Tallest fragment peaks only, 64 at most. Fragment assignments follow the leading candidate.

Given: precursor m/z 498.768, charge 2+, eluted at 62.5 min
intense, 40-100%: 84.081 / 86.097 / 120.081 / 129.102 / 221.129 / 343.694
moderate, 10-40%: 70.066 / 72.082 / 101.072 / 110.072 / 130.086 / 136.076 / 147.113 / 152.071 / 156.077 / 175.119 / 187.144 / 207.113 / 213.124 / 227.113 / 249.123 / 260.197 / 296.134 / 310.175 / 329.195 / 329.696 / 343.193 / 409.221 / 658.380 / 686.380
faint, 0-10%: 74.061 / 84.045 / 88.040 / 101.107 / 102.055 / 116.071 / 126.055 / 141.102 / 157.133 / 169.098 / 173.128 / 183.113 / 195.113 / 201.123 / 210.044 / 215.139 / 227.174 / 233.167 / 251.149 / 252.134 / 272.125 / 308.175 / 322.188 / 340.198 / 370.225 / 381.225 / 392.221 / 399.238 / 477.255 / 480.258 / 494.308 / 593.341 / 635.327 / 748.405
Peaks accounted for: 74.061 a1 | 86.097 Imm-L/I | 110.072 Imm-H | 120.081 Imm-F | 156.077 y1 | 221.129 a2 | 227.113 y2 | 249.123 b2 | 296.134 SAH internal | 322.188 y3-H2O | 340.198 y3 | 409.221 LSAH internal | 477.255 y4 | 635.327 y6 | 748.405 y7
Interpretation: TFLSAHIAH
Assignment confidence: very strong, 99%
Modifications: none
Elemental formula: C46H69N13O12
Cleavages seen: 6 of 8
Neutral mass: 995.521 Da
Order not shown by the fragments: T1-F2, S4-A5

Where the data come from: Species listed for the study: Caenorhabditis elegans and Homo sapiens. Digest: trypsin. Fragmentation: HCD; instrument: Q Exactive HF.